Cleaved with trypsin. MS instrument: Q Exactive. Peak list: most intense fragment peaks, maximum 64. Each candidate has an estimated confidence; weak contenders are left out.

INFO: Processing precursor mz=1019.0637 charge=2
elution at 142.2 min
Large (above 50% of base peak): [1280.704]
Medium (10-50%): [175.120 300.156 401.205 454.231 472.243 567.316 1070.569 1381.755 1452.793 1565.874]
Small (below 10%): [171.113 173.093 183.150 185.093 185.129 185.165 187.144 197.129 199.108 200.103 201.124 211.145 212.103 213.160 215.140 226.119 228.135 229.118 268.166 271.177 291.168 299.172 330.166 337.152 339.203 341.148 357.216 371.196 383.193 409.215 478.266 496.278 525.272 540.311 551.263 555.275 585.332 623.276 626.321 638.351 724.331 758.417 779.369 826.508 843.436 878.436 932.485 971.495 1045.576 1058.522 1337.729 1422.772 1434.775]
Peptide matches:
1) ATLDALATPIVQTATFTFR, near certain, 99%
Chemical formula: C93H149N23O28 | Monoisotopic mass: 2036.0942 Da | Precursor mass error: +9.1 ppm | Explained intensity: 72% | Bond coverage: 10 of 18 | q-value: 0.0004 | Neutral mass: 2036.113 Da | Residues the ladder does not order: A1-T2, L3-D4, P9-I10, T13-F18
Peak annotations: y(1) = 175.120, y(7) = 843.436, y(8) = 971.495, y(9) = 1070.569, y(11) = 1280.704, y(12) = 1381.755, y(13) = 1452.793, y(14) = 1565.874, b(2) = 173.093, b(4) = 401.205, b(5) = 472.243, b(6) = 585.332, y(13)-H2O = 1434.775, b(3)-H2O = 268.166, b(4)-H2O = 383.193, b(5)-H2O = 454.231, b(6)-H2O = 567.316, b(7)-H2O = 638.351, int(TP-CO) = 171.113, int(PI-CO) = 183.150, int(AL) = 185.129, int(IV-CO) = 185.165, int(TL-CO) = 187.144, int(TL-H2O) = 197.129, int(TP) = 199.108, int(LD-CO) = 201.124, int(PI) = 211.145, int(IV) = 213.160, int(TL) = 215.140, int(VQ) = 228.135, int(LD) = 229.118, int(LDA) = 300.156, int(TLD) = 330.166, int(ALAT) = 357.216, int(DALA) = 371.196